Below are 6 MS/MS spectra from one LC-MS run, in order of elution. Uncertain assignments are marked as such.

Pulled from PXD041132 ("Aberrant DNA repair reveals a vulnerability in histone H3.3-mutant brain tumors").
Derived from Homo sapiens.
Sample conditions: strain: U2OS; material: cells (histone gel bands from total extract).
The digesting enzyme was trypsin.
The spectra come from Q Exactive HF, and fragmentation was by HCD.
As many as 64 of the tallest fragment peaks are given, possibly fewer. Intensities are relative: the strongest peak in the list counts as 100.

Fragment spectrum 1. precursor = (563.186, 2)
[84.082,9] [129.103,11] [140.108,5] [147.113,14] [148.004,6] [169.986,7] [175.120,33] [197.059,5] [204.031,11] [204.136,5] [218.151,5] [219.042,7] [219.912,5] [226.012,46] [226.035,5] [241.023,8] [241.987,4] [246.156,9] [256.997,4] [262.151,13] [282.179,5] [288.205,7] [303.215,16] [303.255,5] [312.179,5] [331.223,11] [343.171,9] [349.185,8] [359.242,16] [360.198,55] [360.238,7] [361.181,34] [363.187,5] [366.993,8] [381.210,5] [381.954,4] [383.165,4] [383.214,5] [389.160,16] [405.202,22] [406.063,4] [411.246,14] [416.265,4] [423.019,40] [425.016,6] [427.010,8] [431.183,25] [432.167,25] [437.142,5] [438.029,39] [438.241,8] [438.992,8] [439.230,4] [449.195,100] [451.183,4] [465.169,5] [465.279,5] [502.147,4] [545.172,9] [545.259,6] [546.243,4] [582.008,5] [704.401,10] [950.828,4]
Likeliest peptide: no reliable match

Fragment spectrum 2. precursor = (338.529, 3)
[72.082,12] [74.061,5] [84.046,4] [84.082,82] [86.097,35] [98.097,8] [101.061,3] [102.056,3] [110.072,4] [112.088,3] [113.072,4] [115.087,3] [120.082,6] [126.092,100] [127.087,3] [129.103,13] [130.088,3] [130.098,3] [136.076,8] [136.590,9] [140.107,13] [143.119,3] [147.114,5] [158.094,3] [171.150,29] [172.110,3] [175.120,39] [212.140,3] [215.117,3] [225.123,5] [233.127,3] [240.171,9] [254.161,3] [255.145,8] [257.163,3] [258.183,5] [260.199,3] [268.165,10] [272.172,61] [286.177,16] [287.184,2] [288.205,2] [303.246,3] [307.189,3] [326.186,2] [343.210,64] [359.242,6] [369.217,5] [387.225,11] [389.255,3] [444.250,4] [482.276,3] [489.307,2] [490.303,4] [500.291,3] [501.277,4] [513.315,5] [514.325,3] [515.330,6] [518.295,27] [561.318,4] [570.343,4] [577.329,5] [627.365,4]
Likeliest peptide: unassigned

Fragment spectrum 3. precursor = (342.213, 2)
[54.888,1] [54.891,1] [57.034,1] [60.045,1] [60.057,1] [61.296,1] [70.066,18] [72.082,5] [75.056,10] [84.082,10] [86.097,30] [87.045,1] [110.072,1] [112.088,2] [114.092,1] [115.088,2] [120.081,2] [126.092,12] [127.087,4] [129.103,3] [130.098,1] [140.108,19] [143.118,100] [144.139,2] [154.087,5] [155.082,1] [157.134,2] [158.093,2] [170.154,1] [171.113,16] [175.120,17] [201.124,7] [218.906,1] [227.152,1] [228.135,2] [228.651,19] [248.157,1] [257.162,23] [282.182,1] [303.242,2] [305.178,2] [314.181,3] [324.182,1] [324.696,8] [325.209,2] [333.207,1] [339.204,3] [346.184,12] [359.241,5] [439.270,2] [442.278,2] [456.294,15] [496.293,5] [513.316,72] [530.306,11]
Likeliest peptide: no reliable match

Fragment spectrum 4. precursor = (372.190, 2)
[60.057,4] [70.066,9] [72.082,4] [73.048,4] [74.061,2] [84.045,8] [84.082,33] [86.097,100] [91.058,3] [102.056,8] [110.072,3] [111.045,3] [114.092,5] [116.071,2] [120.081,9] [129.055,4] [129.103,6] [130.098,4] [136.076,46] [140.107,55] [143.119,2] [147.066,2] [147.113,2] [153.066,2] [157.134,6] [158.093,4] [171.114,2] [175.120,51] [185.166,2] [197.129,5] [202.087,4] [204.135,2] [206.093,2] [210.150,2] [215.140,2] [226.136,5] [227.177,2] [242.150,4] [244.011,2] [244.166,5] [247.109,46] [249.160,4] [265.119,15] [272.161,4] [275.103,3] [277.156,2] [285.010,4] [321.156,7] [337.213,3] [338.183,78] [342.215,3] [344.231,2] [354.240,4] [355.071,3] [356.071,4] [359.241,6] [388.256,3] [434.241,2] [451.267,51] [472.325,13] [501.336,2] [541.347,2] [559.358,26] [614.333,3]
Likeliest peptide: no reliable match

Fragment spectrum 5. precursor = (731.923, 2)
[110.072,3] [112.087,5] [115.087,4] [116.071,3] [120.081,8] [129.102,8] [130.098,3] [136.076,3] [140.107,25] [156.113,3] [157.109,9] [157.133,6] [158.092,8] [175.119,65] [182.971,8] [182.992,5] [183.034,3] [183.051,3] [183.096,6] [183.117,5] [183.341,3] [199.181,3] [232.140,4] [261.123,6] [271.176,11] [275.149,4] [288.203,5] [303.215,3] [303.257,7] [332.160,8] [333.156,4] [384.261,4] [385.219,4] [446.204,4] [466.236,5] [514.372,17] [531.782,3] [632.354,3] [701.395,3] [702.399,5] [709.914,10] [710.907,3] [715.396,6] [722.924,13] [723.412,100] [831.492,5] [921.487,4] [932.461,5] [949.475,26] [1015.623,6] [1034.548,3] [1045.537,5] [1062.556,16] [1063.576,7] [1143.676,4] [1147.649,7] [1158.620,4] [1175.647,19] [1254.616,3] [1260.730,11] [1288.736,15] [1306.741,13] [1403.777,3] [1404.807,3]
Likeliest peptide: none found

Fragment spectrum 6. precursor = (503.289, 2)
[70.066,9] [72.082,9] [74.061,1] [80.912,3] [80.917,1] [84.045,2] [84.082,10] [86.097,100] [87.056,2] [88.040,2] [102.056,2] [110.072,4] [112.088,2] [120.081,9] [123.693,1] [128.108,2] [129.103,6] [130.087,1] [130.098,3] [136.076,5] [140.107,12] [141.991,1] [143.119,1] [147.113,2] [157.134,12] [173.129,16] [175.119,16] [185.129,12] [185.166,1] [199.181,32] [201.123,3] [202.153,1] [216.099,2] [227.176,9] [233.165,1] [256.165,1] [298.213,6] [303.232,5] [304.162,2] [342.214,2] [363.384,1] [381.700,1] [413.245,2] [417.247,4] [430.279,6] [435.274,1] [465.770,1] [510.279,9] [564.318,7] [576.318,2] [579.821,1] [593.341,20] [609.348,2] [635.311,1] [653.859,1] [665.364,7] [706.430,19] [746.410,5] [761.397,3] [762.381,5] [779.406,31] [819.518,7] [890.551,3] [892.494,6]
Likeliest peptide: LLNTFLER
Certainty: 0.99
Competing matches: n/a
Cleavages seen: 7 of 7
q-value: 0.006
Residues the ladder does not order: none
Annotated peaks:
imm(T) 74.061
imm(E-H2O) 84.045
imm(L/I) 86.097
imm(N) 87.056
imm(E) 102.056
imm(R-NH3) 112.088
imm(F) 120.081
y1 175.119
a2 199.181
NT internal 216.099
b2 227.176
y2 304.162
y3 417.247
y4 564.318
y5 665.364
y6-H2O 761.397
y6-NH3 762.381
y6 779.406
y7 892.494